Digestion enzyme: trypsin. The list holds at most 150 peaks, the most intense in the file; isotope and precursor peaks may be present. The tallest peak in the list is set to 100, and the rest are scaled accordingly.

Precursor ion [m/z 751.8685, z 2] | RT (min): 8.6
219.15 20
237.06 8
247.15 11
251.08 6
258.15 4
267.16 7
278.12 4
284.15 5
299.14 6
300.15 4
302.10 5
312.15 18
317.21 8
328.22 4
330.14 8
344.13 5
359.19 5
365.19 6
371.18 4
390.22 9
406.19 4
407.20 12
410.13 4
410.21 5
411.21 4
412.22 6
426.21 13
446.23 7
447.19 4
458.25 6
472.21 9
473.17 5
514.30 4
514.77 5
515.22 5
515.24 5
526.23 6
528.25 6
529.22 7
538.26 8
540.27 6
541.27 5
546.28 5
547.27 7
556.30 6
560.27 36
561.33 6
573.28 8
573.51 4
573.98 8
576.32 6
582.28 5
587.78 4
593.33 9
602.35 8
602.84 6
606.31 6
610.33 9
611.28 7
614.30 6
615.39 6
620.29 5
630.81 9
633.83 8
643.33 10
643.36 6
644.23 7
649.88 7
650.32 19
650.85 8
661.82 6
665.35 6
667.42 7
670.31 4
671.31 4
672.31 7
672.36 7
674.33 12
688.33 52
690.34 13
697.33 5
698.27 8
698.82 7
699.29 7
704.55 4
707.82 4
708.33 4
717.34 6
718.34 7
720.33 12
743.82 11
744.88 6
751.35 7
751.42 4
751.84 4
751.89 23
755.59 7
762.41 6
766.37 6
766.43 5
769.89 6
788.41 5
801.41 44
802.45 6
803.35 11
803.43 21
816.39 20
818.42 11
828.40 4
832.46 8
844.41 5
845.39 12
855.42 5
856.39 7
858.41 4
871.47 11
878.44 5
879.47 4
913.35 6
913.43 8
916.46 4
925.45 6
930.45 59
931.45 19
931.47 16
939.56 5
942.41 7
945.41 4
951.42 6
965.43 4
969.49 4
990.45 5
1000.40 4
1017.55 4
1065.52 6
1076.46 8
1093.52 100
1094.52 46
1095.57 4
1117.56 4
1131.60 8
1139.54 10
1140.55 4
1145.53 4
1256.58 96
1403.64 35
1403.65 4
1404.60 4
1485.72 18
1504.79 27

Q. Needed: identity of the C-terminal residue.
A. K = lysine.

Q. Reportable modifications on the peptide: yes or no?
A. Modifications to report: none.

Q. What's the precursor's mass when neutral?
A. Neutral mass = 2 × (m/z − 1.00728) = 1501.722 Da.

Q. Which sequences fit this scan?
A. {"VFYYEIQNSPDK": "99%"}

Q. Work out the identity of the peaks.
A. 1093.52 [y9], 1256.58 [y10], 930.45 [y8], 688.33 [y6], 1094.52 [y9 isotope], 801.41 [y7], 560.27 [y5], 1403.64 [y11], 219.15 [a2], 247.15 [b2], 538.26 [y9-H2O++], 913.43 [y8-NH3], 573.28 [b4], 330.14 [internal QNS], 446.23 [y4], 547.27 [y9++], 925.45 [b7-H2O], 359.19 [y3], 410.21 [b3], 620.29 [y10-NH3++], 671.31 [y6-NH3], 670.31 [y6-H2O]

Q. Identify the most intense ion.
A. It is y9 at m/z 1093.52: the last 9 residues (YEIQNSPDK), charge 1+.

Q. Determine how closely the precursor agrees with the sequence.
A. Calculated m/z: 751.8617; error: +9.0 ppm.

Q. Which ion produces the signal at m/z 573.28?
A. Assignment for m/z 573.28: b4, i.e. the first 4 residues (VFYY), charge 1+.

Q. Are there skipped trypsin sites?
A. Count: 0.